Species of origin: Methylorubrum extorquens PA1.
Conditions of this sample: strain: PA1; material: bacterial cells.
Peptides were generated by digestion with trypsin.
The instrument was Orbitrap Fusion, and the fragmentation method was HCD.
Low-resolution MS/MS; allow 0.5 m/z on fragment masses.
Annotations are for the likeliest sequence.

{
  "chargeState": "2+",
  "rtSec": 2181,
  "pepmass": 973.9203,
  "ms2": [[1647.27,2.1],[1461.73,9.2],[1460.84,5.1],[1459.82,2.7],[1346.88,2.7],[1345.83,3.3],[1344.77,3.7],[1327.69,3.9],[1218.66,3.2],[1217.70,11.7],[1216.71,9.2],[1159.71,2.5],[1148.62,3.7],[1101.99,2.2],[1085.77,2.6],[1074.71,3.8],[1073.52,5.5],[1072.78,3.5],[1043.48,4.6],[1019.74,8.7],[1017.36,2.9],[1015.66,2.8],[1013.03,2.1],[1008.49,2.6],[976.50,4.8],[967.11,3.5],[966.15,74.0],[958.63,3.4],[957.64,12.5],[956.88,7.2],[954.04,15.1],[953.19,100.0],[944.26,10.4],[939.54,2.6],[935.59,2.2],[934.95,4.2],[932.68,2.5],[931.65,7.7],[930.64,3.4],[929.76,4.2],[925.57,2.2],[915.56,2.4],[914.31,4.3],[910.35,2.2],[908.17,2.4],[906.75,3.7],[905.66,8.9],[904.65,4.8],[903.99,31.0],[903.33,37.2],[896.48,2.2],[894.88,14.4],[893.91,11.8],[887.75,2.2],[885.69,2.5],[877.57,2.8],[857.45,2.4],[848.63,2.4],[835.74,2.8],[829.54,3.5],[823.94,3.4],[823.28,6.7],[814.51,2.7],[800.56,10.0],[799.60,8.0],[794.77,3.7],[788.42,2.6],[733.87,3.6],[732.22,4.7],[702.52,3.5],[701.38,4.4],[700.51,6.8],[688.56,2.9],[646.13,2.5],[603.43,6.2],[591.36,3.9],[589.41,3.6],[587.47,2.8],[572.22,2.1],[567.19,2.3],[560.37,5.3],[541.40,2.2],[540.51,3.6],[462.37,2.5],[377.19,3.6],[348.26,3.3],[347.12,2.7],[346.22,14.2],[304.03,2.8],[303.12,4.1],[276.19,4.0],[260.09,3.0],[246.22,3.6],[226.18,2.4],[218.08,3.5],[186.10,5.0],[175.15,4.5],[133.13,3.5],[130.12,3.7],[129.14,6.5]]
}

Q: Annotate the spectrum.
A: 175.15 = y1, 276.19 = y2, 303.12 = b2, 540.51 = y4, 603.43 = b5, 700.51 = y5, 788.42 = b7, 799.60 = y6, 857.45 = b8-H2O, 893.91 = y16-H2O 2+, 896.48 = y7-H2O, 903.33 = y16 2+, 915.56 = b9-NH3, 1072.78 = y9, 1148.62 = b11, 1159.71 = y10, 1216.71 = y11, 1327.69 = y12-NH3, 1344.77 = y12, 1345.83 = y12 iso1, 1459.82 = y13

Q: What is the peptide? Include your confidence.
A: [Carbamyl]-VC[Carbamidomethyl]GKDQGSGTDVC[Carbamidomethyl]YTTR [probable, 90%]